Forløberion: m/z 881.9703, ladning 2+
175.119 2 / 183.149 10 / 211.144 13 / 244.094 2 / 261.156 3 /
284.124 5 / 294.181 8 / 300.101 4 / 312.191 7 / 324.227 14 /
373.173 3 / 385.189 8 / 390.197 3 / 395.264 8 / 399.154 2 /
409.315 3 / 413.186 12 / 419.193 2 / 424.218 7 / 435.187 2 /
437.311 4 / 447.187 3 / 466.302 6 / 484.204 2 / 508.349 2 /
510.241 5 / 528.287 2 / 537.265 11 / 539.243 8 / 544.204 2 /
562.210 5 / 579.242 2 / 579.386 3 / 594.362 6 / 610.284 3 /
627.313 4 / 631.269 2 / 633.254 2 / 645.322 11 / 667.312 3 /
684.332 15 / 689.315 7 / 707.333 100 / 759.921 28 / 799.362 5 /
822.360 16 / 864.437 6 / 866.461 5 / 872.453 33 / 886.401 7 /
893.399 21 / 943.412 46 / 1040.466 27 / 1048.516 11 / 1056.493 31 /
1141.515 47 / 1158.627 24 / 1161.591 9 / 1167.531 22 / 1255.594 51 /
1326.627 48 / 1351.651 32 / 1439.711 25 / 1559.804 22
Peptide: IPLLAAQLGSDFFQDK (prob. 99%)
PTMs: none
Formula: C82H127N19O24
Explained intensity: 40%
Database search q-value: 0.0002
Identified fragments: 390.20 -> y3 | 537.27 -> y4 | 684.33 -> y5 | 799.36 -> y6 | 886.40 -> y7 | 943.41 -> y8 | 1056.49 -> y9 | 1255.59 -> y11 | 1326.63 -> y12 | 1439.71 -> y13 | 211.14 -> b2 | 324.23 -> b3 | 437.31 -> b4 | 508.35 -> b5 | 579.39 -> b6 | 373.17 -> y3-NH3 | 667.31 -> y5-NH3 | 1167.53 -> y10-NH3 | 183.15 -> a2 | 409.32 -> a4 | 395.26 -> internal PLLA | 466.30 -> internal PLLAA | 594.36 -> internal PLLAAQ

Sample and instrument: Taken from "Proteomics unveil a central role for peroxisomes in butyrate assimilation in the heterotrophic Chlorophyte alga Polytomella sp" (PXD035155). Taxon: Polytomella sp. SAG 198.80. The sample: strain: SAG 198.80; material: cells; medium: HAP medium with acetate (1 gC/L); time: exponential growth phase. Digestion: trypsin. These spectra were measured on Q Exactive HF.